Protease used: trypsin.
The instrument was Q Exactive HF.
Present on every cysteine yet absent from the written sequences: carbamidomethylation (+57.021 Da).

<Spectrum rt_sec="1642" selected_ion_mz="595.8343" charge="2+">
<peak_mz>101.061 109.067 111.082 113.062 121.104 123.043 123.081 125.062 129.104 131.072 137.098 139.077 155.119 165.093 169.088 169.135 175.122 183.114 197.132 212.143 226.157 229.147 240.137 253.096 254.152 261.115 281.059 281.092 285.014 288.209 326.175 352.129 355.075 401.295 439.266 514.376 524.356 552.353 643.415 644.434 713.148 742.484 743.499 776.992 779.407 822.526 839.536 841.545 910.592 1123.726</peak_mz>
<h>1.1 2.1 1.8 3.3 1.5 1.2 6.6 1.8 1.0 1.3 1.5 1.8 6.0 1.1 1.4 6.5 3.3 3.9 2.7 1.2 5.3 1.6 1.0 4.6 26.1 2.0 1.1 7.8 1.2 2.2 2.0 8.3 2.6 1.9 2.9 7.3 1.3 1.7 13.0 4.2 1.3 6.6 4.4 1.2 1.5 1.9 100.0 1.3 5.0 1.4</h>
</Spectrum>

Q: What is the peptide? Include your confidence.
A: S[Phospho]LAPVELLLR, 0.99

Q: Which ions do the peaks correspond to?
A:
- y1, 175.122
- y2, 288.209
- y3, 401.295
- y4, 514.376
- y5, 643.415
- y6, 742.484
- y7, 839.536
- y8, 910.592
- b2, 281.092
- b3, 352.129
- y7-NH3, 822.526
- b2-H3PO4, 183.114
- b3-H3PO4, 254.152
- a2, 253.096
- int(PVE), 326.175